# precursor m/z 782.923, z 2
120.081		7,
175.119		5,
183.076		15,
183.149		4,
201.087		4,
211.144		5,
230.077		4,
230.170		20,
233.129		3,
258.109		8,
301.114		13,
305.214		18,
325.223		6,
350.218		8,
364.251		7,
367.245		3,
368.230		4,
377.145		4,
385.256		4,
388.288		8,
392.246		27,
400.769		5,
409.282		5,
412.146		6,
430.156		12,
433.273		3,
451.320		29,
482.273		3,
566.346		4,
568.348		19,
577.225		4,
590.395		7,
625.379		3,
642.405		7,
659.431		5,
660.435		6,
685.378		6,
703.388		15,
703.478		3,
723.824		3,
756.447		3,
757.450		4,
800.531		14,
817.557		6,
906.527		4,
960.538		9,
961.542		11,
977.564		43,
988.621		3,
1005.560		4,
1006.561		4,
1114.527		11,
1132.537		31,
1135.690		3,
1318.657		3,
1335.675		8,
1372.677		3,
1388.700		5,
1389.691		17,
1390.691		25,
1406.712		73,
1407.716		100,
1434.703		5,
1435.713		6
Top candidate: [Acetyl]-SAGGDFGNPLRK[TMTpro] (0.99)
Calculated mass: 1563.8330 Da; Measured neutral mass: 1563.831 Da; Residues whose order the peaks leave open: S1-A2, G4-D5, G7-N8, P9-R11
Explained peaks: 451.32 y1; 568.35 y7^2+; 305.21 tag ion; 183.08 b2-H2O; 800.53 y4-NH3; 301.11 AGGD internal; 430.16 b5; 1114.53 b11; 258.11 b3; 590.40 y2-NH3; 120.08 F immonium; 817.56 y4; 412.15 b5-H2O; 230.08 GGD internal; 377.15 GGDF internal; 577.23 b6; 201.09 b2; 988.62 y6; 1135.69 y7; 703.48 y3-NH3; 367.25 PLR internal

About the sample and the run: Sample organism: Rattus norvegicus. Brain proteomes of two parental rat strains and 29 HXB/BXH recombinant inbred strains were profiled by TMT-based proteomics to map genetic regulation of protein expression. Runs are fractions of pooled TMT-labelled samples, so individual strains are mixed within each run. Sample details: material: whole brain. Enzyme used for proteolysis: trypsin. Instrument: Orbitrap Fusion; fragmentation: HCD.